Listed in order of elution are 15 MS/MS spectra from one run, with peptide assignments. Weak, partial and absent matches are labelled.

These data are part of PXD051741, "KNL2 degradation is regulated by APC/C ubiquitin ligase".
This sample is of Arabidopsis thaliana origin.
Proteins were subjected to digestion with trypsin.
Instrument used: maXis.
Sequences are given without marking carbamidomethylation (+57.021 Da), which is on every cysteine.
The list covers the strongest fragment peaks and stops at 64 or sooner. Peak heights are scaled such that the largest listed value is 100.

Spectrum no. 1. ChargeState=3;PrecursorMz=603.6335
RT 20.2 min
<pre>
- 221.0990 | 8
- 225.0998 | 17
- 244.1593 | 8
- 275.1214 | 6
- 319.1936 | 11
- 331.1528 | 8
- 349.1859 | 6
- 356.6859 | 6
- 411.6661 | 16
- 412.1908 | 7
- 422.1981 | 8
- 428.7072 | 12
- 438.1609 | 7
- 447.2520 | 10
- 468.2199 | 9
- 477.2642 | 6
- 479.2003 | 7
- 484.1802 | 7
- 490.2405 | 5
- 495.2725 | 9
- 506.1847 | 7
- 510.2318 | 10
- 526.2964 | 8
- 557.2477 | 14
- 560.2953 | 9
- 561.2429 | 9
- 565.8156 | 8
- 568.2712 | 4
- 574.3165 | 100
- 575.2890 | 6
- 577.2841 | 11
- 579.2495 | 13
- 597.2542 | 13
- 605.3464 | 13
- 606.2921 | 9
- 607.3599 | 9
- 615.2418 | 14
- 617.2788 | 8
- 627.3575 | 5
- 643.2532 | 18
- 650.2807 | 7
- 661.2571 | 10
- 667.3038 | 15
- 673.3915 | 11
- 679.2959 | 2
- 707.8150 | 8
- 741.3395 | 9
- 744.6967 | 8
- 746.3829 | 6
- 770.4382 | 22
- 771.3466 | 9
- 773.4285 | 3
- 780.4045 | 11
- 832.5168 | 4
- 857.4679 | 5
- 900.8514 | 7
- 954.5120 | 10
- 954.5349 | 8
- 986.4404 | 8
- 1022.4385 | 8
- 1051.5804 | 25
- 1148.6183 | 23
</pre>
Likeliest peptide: M(ox)TTSSHPPPSPVPTTQK, 99%
Elemental formula: C77H125N21O27S
Monoisotopic mass: 1807.8774 Da
Annotation:
221.0990  a2
477.2642  y4
506.1847  b5-H2O
526.2964  y10++
565.8156  y11-H2O++
574.3165  y5
643.2532  b6-H2O
661.2571  b6
673.3915  y6
770.4382  y7
857.4679  y8
954.5349  y9
1051.5804  y10
1148.6183  y11

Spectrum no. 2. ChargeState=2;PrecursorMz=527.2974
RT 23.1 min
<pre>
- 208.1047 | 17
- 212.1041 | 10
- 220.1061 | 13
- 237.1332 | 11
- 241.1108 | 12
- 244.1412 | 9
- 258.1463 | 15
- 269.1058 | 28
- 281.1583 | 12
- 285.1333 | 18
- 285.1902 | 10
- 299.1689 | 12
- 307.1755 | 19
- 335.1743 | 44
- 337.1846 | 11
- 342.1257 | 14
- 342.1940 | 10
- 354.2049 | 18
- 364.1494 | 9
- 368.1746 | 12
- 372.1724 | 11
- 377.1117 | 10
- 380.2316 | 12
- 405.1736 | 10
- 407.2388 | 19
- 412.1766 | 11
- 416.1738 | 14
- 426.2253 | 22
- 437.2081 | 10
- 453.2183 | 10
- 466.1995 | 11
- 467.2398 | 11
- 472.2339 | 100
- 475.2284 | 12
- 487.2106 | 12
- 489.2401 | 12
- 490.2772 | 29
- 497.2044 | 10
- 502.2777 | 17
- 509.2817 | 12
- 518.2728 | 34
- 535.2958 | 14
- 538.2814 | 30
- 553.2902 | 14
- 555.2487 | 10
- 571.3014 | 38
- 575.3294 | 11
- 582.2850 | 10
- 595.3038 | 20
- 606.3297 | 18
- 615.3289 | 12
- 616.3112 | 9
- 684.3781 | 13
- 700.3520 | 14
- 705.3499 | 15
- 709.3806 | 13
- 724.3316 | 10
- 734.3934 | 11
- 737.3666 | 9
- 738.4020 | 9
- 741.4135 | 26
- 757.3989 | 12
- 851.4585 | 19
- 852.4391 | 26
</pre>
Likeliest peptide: IAQGLVHMGK, 99%
Elemental formula: C46H80N14O12S
Monoisotopic mass: 1052.5801 Da
Protein match: 26S proteasome non-ATPase regulatory subunit 2 homolog A (RPN1A, Q9SIV2)
Protein positions: 746-755
Annotation:
285.1902  a3
299.1689  QGL internal
335.1743  y3
368.1746  VHM internal
407.2388  GLVH internal
472.2339  y4
571.3014  y5
684.3781  y6
741.4135  y7
852.4391  y8-NH3

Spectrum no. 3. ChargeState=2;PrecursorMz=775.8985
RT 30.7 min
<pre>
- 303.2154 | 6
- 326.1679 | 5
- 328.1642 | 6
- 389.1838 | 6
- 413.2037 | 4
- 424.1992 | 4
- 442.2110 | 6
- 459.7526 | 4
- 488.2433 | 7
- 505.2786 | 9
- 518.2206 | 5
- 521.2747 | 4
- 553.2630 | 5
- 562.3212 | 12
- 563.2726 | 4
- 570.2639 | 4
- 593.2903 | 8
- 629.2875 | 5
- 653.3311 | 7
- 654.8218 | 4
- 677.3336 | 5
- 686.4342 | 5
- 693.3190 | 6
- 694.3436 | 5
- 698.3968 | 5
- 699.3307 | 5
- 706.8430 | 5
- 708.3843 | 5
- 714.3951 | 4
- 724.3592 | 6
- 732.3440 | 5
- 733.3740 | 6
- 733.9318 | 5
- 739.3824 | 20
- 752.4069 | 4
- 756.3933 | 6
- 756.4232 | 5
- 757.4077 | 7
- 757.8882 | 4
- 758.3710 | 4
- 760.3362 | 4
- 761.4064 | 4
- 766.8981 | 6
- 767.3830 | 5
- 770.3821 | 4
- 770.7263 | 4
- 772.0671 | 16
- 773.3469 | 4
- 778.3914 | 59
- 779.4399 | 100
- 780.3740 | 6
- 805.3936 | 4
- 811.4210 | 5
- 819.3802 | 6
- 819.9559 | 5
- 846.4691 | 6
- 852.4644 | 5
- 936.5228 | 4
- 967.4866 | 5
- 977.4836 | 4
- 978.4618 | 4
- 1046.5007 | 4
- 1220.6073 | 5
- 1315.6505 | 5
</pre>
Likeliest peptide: GALDGGLDIPHSDKR, 90%
Elemental formula: C65H107N21O23
Monoisotopic mass: 1549.7849 Da
Annotation:
303.2154  y2
488.2433  y4-NH3
505.2786  y4
699.3307  b8
739.3824  y6
766.8981  precursor-H2O++
767.3830  precursor-NH3++
852.4644  y7
967.4866  y8

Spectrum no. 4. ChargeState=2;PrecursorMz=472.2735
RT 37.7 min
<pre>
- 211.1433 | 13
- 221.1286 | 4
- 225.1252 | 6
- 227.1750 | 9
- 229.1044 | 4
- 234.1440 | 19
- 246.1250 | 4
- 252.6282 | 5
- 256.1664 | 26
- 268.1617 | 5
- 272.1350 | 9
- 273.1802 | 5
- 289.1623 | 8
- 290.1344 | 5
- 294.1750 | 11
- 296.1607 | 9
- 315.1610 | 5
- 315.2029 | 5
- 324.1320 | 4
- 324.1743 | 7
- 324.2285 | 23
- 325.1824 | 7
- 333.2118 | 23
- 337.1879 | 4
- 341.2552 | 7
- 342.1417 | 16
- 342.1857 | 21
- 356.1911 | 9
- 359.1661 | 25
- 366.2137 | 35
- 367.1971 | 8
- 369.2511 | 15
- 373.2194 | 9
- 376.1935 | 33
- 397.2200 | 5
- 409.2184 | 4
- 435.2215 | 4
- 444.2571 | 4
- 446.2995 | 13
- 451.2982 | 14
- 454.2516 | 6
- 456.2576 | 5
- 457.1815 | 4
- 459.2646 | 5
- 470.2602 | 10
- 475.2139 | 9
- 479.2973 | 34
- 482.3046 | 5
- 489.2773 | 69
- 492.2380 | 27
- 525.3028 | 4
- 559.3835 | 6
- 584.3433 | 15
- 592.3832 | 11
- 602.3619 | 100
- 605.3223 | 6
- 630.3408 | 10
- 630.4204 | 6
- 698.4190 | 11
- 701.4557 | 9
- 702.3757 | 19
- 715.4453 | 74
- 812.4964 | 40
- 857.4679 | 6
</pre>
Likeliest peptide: MPLLISNR, 99%
Elemental formula: C41H74N12O11S
Monoisotopic mass: 942.5321 Da
Annotation:
211.1433  PL internal
227.1750  LL internal
272.1350  y2-NH3
289.1623  y2
324.1743  b3-H2O
324.2285  PLL internal
342.1857  b3
359.1661  y3-NH3
376.1935  y3
489.2773  y4
602.3619  y5
698.4190  y6-NH3
715.4453  y6
812.4964  y7
Probable co-eluting peptide: QLAALLVSK/2 at m/z 471.80, with y2 234.1440, y3 333.2118, y4 446.2995, y5 559.3835, y6 630.4204, y7 701.4557

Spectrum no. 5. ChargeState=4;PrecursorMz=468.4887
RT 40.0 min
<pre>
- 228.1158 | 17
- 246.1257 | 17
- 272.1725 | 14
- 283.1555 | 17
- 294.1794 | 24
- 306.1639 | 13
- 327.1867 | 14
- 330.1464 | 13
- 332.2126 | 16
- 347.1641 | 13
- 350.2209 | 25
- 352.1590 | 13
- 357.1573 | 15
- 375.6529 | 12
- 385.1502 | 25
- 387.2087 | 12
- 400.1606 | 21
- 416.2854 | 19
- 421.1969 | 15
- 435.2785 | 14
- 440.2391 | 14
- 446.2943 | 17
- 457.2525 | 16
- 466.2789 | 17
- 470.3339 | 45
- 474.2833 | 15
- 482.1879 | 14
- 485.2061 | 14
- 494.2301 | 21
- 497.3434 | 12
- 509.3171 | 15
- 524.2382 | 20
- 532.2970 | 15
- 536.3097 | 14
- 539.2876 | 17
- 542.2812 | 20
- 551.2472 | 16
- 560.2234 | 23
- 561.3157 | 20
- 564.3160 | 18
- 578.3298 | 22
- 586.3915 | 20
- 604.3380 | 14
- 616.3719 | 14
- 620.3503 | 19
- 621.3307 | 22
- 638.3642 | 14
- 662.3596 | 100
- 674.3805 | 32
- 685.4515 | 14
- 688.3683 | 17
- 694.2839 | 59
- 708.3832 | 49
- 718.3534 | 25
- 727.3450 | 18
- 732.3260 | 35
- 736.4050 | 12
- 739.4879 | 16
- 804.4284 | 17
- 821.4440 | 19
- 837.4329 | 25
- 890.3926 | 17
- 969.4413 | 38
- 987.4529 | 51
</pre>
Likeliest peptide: VDEWLLKPSAAHDDFK, 90%
Elemental formula: C86H127N21O26
Monoisotopic mass: 1869.9261 Da
Annotation:
294.1794  y2
494.2301  y9++
524.2382  y4
662.3596  y12-H2O++
732.3260  y6
890.3926  y8
969.4413  y9-H2O
987.4529  y9

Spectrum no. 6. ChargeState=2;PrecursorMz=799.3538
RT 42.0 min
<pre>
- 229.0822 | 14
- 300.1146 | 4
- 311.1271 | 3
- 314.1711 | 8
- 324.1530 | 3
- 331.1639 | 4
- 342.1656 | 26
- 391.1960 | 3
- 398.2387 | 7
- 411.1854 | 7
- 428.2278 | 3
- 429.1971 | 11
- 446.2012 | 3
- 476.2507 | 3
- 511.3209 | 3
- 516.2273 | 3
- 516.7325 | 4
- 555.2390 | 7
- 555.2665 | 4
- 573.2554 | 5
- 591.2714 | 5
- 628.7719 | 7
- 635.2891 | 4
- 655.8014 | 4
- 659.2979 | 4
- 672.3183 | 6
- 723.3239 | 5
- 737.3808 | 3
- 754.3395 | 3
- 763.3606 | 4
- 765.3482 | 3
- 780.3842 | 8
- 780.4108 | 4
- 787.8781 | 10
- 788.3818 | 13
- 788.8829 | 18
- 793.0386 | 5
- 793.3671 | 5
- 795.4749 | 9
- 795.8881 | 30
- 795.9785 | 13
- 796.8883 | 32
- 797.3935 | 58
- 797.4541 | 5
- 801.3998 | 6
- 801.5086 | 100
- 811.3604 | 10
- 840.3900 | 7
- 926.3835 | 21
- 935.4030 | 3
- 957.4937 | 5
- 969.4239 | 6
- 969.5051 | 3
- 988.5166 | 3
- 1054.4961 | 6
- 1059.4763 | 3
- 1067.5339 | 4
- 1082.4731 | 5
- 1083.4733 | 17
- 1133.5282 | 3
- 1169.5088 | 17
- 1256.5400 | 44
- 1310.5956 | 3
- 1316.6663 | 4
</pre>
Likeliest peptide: ELGESELNWDDYK, 60%
Annotation:
411.1854  b4-H2O
429.1971  b4
516.2273  b5
1082.4731  y8
1169.5088  y9

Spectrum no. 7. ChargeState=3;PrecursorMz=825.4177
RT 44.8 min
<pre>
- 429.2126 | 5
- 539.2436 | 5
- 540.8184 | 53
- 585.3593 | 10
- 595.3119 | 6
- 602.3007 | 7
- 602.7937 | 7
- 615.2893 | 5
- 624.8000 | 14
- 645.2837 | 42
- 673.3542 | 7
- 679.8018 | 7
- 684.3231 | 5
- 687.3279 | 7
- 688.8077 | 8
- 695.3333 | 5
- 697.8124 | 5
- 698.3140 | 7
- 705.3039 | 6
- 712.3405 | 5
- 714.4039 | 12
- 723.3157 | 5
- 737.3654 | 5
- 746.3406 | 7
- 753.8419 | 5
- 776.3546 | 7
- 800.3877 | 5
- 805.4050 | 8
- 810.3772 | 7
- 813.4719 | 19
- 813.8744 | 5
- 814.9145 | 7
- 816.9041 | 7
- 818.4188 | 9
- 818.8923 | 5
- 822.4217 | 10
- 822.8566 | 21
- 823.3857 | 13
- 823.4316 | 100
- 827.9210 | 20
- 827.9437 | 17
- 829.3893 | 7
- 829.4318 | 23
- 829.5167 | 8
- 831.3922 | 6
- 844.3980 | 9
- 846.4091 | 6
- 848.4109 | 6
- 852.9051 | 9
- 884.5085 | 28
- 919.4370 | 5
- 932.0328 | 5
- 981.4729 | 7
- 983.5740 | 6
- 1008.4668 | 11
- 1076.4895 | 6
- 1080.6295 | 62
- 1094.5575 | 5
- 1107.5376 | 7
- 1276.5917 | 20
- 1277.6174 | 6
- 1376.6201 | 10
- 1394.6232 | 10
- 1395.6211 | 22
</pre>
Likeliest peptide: EDGVQGHPVSASTEPVAVEPDILK, 90%
Elemental formula: C107H172N28O39
Monoisotopic mass: 2473.2336 Da
Annotation:
539.2436  b11++
540.8184  y10++
585.3593  y5
688.8077  b14-H2O++
697.8124  b14++
698.3140  b14++ M+1
705.3039  b7-H2O
714.4039  y6
723.3157  b7
746.3406  b15++
813.4719  y7
827.9437  y16++
831.3922  b17++
884.5085  y8
919.4370  b9
983.5740  y9
1080.6295  y10
1376.6201  b14-H2O
1394.6232  b14

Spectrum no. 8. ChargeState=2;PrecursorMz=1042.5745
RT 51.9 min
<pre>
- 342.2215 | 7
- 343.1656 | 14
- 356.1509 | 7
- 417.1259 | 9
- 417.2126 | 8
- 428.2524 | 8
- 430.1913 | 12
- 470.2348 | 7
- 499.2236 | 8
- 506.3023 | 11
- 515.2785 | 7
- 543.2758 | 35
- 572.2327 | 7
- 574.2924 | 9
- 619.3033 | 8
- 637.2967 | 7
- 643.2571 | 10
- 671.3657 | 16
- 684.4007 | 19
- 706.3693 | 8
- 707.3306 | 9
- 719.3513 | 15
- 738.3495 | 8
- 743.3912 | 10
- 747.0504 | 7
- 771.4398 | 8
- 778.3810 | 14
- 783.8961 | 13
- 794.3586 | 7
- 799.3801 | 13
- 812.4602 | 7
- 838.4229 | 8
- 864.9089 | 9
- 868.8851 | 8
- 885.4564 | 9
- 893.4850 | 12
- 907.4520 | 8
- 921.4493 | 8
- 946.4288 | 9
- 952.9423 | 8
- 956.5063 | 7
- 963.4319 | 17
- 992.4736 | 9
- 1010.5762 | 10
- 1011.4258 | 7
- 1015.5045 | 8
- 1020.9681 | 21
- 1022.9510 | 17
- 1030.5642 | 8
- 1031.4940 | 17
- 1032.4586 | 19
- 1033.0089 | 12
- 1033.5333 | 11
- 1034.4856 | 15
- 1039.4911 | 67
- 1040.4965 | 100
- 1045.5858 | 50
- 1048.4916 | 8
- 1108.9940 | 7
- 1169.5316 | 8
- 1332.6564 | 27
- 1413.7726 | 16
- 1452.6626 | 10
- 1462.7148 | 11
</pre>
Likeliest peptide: GDVSALKPTIM(ox)TAVPAILDR, 60%
Annotation:
430.1913  b5
515.2785  a6
543.2758  b6
671.3657  b7
684.4007  y6
771.4398  y14++
1010.5762  precursor-CH4SO++
1413.7726  y13

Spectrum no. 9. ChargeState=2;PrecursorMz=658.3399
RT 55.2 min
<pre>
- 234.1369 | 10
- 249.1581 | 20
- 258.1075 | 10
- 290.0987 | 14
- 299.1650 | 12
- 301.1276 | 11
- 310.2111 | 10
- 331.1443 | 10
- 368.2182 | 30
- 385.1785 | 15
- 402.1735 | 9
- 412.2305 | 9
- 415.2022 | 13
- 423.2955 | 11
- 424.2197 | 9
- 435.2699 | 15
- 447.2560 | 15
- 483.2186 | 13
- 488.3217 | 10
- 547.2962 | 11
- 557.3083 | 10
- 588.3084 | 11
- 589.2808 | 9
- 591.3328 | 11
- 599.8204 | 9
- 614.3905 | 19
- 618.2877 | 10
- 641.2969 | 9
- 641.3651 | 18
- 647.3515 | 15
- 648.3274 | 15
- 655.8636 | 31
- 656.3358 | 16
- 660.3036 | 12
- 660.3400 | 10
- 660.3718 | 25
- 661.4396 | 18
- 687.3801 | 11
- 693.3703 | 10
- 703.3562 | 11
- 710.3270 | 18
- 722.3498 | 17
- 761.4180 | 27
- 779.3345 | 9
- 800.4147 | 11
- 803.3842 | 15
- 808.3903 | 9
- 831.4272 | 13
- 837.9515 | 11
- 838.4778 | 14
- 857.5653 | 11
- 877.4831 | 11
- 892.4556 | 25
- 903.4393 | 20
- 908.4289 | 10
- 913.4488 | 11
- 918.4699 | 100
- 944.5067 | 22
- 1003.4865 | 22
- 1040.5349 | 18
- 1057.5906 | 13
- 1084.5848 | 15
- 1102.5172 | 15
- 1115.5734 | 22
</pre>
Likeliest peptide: YIFMLSSDIAR, 90%
Elemental formula: C60H94N14O17S
Monoisotopic mass: 1314.6642 Da
Annotation:
249.1581  a2
424.2197  b3
648.3274  y6
761.4180  y7
892.4556  y8

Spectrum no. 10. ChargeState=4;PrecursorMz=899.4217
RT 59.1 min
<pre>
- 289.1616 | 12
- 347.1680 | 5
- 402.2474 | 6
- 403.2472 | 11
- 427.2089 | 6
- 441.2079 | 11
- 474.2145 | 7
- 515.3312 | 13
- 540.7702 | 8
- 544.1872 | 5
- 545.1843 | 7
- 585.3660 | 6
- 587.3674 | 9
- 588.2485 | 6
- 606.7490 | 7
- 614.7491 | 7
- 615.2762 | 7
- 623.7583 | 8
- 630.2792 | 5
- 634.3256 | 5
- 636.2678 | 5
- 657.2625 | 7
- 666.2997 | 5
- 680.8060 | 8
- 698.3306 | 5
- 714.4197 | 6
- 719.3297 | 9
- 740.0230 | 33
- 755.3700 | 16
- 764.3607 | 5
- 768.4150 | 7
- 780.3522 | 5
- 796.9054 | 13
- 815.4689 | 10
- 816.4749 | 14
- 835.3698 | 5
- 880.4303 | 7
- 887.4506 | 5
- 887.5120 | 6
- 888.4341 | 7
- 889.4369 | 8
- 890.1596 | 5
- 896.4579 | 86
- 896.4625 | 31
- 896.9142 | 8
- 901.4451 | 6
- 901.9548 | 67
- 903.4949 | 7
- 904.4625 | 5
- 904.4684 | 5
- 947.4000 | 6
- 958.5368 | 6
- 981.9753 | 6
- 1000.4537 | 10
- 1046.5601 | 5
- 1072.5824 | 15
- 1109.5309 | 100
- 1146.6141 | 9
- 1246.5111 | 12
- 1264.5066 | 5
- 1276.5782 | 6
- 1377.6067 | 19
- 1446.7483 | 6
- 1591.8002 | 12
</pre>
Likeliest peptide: GTFGGHDGAFETSLPGTANPTDLLDSTDKDMLDAK, 60%
Annotation:
441.2079  PGTAN internal
623.7583  b13-H2O++
740.0230  y21+++
880.4303  y16-H2O++
889.4369  y16++
947.4000  b10
981.9753  y18++
1109.5309  y21++
1246.5111  b13-H2O
1377.6067  b14

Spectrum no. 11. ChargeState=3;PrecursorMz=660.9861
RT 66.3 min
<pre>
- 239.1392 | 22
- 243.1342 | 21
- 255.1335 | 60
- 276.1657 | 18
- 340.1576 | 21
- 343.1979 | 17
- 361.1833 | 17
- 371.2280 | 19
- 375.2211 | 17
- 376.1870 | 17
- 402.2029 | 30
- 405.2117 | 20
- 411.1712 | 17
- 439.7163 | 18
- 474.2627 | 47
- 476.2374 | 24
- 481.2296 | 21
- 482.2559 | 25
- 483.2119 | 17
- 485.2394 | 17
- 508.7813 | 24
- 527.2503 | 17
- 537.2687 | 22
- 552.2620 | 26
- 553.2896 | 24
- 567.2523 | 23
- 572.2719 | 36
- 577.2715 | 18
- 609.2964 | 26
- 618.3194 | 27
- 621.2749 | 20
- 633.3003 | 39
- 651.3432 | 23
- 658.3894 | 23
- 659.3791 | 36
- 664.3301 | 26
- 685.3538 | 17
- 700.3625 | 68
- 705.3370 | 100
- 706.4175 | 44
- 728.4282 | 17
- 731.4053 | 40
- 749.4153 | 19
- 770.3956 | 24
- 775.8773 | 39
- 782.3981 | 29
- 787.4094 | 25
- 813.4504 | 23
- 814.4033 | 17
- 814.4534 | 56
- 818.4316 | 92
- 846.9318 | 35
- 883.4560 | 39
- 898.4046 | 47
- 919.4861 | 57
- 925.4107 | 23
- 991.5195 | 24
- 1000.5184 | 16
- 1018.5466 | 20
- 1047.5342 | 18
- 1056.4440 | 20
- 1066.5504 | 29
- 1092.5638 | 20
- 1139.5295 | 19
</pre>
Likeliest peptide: IDAANSLIEDYAACLEGR, 90%
Elemental formula: C83H133N23O31S
Monoisotopic mass: 1979.9259 Da
Annotation:
361.1833  y3
474.2627  y4
485.2394  b5
572.2719  b6
685.3538  b7
705.3370  y6
925.4107  y17-H2O++

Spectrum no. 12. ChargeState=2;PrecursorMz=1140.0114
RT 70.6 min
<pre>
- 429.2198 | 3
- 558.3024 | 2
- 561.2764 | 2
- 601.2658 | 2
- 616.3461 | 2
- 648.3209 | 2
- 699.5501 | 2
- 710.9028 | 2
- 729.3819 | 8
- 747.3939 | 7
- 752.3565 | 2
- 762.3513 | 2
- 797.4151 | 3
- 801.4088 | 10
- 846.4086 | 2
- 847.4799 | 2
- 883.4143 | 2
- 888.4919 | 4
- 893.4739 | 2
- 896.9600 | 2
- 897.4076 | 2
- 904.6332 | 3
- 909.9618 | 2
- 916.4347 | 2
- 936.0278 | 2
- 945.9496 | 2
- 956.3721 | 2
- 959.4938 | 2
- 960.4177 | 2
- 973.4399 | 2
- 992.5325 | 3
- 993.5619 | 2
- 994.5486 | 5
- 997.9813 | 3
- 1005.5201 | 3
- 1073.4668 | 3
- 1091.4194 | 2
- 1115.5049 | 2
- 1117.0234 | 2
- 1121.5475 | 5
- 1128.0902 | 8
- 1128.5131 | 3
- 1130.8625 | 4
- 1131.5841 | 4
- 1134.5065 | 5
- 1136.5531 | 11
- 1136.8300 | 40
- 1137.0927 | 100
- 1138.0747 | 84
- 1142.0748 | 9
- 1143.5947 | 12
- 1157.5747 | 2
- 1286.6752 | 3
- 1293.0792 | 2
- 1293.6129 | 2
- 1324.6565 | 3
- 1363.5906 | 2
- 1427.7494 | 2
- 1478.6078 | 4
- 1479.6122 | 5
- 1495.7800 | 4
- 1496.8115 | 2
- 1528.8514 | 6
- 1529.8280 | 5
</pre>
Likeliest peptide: SPDDSYQYFLFDPELTGER, 60%
Annotation:
801.4088  y7
916.4347  y8
1363.5906  b11
1478.6078  b12
1479.6122  b12 M+1

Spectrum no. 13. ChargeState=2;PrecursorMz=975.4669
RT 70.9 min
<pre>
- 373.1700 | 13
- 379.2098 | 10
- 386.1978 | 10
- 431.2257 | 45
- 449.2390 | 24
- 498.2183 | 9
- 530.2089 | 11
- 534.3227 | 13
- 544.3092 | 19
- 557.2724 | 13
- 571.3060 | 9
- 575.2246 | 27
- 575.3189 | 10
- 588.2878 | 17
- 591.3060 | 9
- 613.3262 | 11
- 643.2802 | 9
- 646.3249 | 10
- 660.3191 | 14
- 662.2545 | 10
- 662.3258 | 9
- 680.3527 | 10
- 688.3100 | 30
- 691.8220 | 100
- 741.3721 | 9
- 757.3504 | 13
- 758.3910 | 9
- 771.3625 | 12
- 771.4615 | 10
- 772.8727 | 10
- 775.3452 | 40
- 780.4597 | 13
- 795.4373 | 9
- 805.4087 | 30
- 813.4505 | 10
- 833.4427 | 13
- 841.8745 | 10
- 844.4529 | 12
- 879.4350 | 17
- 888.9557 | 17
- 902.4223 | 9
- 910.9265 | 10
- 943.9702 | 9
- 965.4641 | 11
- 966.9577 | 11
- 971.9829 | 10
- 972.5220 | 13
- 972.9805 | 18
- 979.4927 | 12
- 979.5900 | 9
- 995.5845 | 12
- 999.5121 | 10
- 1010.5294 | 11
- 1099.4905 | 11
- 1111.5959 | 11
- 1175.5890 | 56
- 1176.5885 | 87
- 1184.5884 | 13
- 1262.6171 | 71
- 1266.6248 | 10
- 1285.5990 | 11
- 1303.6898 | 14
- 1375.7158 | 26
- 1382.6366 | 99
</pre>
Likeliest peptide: GAWMELSPLDVM(ox)QMLGR, 70%; alternatively GAWMELSPLDVMQM(ox)LGR, 20%
Same sequence; the site is what is uncertain.
Annotation (top candidate):
575.2246  b5
588.2878  y10++
660.3191  a6
688.3100  b6
775.3452  b7
902.4223  y15-H2O++
965.4641  y8
966.9577  precursor-NH3++
1111.5959  y10-CH4SO
1175.5890  y10
1262.6171  y11
1375.7158  y12

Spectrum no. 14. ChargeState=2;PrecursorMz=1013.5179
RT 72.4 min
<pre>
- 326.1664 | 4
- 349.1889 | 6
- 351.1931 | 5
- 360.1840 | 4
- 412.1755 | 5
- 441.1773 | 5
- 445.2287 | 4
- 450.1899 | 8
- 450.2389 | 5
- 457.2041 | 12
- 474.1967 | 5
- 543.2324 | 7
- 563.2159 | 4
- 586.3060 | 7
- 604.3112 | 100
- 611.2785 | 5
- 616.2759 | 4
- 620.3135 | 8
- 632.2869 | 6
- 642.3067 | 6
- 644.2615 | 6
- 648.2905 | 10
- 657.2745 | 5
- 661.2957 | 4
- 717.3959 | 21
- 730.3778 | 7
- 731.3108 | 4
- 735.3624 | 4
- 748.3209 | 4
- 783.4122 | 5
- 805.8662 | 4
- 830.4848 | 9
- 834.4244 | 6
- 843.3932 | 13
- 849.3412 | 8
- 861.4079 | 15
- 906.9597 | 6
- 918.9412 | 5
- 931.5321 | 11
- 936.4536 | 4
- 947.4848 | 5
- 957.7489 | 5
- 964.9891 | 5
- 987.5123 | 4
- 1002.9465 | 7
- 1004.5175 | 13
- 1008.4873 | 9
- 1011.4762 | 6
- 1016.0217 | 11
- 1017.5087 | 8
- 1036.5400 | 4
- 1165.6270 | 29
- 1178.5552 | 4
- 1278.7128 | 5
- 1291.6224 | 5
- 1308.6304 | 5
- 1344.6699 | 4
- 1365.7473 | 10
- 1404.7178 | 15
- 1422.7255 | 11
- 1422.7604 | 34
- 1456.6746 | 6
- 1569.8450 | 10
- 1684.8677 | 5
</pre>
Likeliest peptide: VNQDFGSIFSTLLPGTMAK, 99%
Elemental formula: C91H144N22O28S
Monoisotopic mass: 2025.0241 Da
Annotation:
349.1889  y3
450.2389  y4
457.2041  b4
586.3060  y6-H2O
604.3112  y6
644.2615  b6-NH3
661.2957  b6
717.3959  y7
731.3108  b7-NH3
748.3209  b7
830.4848  y8
834.4244  y16-NH3++
843.3932  b8-H2O
861.4079  b8
906.9597  y17++
931.5321  y9
1004.5175  precursor-H2O++
1008.4873  b9
1165.6270  y11
1178.5552  b11-H2O
1278.7128  y12
1291.6224  b12-H2O
1365.7473  y13
1404.7178  b13-H2O
1422.7255  b13
1422.7604  y14
1569.8450  y15
1684.8677  y16

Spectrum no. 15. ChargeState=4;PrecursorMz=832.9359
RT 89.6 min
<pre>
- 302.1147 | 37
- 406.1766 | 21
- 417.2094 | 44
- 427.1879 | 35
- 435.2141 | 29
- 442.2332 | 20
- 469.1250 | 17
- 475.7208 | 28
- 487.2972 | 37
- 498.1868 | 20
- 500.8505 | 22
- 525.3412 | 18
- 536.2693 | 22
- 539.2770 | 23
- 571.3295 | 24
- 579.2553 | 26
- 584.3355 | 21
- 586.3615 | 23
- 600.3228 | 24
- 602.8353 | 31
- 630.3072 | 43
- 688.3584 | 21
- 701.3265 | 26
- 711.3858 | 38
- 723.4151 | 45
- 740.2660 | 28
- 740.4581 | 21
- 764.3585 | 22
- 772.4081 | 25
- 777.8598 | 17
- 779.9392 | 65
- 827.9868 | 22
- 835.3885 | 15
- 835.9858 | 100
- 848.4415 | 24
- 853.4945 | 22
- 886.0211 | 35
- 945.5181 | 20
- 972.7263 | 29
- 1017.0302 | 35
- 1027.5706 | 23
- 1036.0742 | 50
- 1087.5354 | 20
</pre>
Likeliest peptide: AIILNCEESDIWDVLIEIVAALHHAEGGIK, 60%
Annotation:
525.3412  b5
711.3858  y7
835.9858  y16++
848.4415  y8
1027.5706  y19-NH3++
1036.0742  y19++